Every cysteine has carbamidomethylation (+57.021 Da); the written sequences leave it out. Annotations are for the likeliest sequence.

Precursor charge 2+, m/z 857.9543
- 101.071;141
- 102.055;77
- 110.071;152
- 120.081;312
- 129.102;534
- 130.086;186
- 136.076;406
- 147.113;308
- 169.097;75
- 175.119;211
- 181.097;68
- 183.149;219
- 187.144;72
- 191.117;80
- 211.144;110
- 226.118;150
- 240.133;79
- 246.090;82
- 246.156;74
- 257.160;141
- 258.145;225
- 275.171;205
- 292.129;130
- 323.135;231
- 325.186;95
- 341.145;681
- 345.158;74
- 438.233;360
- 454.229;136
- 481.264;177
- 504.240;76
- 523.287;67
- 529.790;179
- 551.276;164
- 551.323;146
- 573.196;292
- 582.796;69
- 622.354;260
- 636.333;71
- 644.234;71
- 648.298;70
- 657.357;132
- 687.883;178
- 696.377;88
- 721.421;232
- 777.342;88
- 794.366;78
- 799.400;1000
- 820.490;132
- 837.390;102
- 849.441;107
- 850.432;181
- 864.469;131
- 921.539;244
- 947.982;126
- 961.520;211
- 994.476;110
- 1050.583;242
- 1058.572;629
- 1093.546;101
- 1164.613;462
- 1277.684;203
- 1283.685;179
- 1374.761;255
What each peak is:
147.113	y1 +K
275.171	y2 +Q
438.233	y3 +Y
551.323	y4 +L
622.354	y5 +A
721.421	y6 +V
820.490	y7 +V
921.539	y8 +T
1050.583	y9 +E
1374.761	y12 +PLN
687.883	y12 2+
226.118	b2 +N[Ammonia-loss]K
341.145	b3 +D
551.276	b5 +PL
794.366	b7 +NE
994.476	b9 +TV
1093.546	b10 +V
582.796	b11 2+ +A
1277.684	b12 +L
129.102	y1-H2O
130.086	y1-NH3
257.160	y2-H2O
258.145	y2-NH3
323.135	b3-H2O
648.298	b6-NH3
777.342	b7-NH3
523.287	a5
849.441	p-NH3 2+
183.149	int(PL-CO)
211.144	int(PL)
292.129	int(YQ)
325.186	int(PLN)
454.229	int(PLNE)
101.071	imm Q
102.055	imm E
136.076	imm Y
Putative peptide: N[Ammonia-loss]KDPLNETVVALYQK (0.75)

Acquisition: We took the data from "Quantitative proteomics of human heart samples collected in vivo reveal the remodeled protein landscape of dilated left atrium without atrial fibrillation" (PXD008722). Sample origin: Homo sapiens. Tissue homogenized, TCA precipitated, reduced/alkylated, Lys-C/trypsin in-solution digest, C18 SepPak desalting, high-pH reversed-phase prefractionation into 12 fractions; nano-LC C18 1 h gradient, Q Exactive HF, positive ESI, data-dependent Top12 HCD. Sample details: material: right atrium biopsy; clinical group: mitral valve regurgitation; fraction: 9. The enzyme used for digestion was trypsin. The peptide ions were fragmented by HCD.